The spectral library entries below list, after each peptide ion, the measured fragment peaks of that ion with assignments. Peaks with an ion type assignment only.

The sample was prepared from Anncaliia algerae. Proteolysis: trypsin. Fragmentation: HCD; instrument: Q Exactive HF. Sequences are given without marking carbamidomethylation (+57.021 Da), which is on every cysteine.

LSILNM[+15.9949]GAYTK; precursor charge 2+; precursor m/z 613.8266
129.103	100	y1-H2O
130.086	37	y1-NH3
136.076	23	immonium Y
147.113	37	y1
173.129	74	a2
183.114	15	b2-H2O
199.181	33	IL-CO internal
201.123	76	b2
227.174	9	IL internal
248.161	17	y2
262.088	8	NM[+15.9949] internal
296.197	57	b3-H2O
314.207	18	b3
390.145	11	NM[+15.9949]GA internal
411.224	26	y3
482.265	10	y4
539.281	27	y5
622.321	12	y6-CH4SO
686.314	16	y6
736.363	37	y7-CH4SO
800.354	50	y7
849.442	44	y8-CH4SO
913.444	36	y8
962.535	16	y9-CH4SO
1026.545	12	y9
Estimated confidence: secure, 99%

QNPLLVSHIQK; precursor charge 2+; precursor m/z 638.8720
101.072	24	a1
110.071	29	immonium H
129.102	60	y1-H2O
130.086	32	y1-NH3
147.113	58	y1
183.150	56	PL-CO internal
211.144	50	PL internal
225.098	88	b2-H2O
226.082	55	b2-NH3
243.110	84	b2
258.143	22	y2-NH3
275.172	36	y2
323.136	62	b3-NH3
338.181	23	SHI internal
340.161	18	b3
436.225	82	b4-NH3
437.254	24	LVSH internal
517.821	29	y9++
525.311	28	y4
612.348	51	y5
629.867	22	p-H2O++
647.388	34	b6-H2O
711.412	57	y6
824.498	66	y7
937.581	21	y8
1034.635	100	y9
Estimated confidence: secure, 99%

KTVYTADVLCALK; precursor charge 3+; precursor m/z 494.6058
129.102	83	y1-H2O
130.086	21	y1-NH3
136.076	91	immonium Y
147.113	52	y1
187.071	24	AD internal
201.123	40	TV internal
260.196	49	y2
331.234	27	y3
345.158	56	LCA internal
491.262	87	y4
492.276	36	b4
575.316	54	b5-H2O
593.322	23	b5
604.350	100	y5
664.368	22	b6
703.415	45	y6
779.385	52	b7
818.441	46	y7
Estimated confidence: secure, 99%